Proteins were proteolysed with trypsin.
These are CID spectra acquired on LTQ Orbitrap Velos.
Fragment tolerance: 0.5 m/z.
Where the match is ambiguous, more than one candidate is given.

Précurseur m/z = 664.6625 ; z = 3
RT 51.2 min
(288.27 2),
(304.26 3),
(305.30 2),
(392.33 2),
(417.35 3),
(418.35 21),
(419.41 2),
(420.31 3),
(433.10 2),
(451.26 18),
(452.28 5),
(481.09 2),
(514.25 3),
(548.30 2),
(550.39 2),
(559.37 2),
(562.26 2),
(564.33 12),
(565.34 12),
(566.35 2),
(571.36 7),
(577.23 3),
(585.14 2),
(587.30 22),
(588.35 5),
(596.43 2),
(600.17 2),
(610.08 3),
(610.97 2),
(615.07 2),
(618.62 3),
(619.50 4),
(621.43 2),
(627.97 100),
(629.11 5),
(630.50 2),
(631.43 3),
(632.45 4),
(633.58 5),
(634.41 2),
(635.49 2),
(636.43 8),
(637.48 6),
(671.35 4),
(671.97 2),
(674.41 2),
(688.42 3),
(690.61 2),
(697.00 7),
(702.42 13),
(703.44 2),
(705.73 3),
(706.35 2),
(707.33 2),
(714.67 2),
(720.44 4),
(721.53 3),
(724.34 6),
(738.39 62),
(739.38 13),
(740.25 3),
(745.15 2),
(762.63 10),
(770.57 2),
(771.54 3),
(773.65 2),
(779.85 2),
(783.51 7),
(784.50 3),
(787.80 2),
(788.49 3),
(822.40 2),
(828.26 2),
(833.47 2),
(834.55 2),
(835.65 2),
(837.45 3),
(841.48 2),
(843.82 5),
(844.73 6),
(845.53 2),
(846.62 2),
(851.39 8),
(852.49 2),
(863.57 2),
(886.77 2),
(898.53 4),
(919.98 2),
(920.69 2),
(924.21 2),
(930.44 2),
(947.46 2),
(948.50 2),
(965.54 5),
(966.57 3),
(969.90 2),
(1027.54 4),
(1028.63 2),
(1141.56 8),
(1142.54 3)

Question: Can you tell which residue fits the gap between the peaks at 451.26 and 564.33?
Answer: A difference of 113.07 is observed; it matches leucine or isoleucine (L/I), residue mass 113.08.

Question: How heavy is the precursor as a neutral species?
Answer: 1990.966 Da, from (m/z − 1.00728) × 3.

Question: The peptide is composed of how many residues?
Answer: Residues: 14.

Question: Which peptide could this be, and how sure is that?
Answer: [+304.2054]-IFAM[+15.9949]DENLSSIM[+15.9949]ER - 0.99

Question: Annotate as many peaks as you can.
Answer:
304.26,y2
451.26,y3
564.33,y4
738.39,y6
851.39,y7
965.54,y8
418.35,b1
565.34,b2
636.43,b3
783.51,b4
898.53,b5
1027.54,b6
1141.56,b7
571.36,b7++
627.97,b8++
671.35,b9++
762.63,b11-H2O++
419.41,b1 iso1
452.28,y3 iso1
566.35,b2 iso1
739.38,y6 iso1
784.50,b4 iso1
852.49,y7 iso1
966.57,y8 iso1
1028.63,b6 iso1
1142.54,b7 iso1